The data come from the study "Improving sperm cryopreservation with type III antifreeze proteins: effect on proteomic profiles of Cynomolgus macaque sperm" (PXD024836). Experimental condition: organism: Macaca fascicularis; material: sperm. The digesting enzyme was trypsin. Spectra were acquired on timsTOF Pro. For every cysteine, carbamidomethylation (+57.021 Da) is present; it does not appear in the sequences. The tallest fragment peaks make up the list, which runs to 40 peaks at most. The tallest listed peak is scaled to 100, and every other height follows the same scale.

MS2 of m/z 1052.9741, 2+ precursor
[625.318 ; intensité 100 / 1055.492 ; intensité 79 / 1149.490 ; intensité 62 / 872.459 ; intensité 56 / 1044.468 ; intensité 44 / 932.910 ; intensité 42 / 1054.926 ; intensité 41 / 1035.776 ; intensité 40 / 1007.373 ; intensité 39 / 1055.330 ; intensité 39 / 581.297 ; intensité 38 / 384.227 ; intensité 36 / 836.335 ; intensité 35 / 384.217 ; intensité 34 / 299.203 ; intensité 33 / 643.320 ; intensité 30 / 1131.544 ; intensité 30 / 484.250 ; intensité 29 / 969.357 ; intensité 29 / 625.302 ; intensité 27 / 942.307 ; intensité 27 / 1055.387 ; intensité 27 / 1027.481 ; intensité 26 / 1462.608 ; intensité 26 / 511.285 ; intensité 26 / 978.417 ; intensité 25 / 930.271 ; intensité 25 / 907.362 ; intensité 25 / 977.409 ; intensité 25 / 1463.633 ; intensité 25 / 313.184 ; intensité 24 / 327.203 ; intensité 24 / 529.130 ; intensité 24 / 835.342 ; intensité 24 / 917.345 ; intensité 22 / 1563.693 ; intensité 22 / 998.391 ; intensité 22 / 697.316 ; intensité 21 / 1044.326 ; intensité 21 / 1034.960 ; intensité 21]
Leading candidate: IQAAASTPTNATAASDAN(+0.98)TGDR
Posterior probability: 0.65
Other contenders: something else (prob. 0.35)
Annotation:
| m/z | ion |
|---|---|
| 625.32 | b7-H2O |
| 1044.47 | precursor-NH3++ |
| 384.23 | b4 |
| 836.34 | y8 |
| 978.42 | y10 |
| 907.36 | y9 |
| 313.18 | b3 |
| 1563.69 | y16 |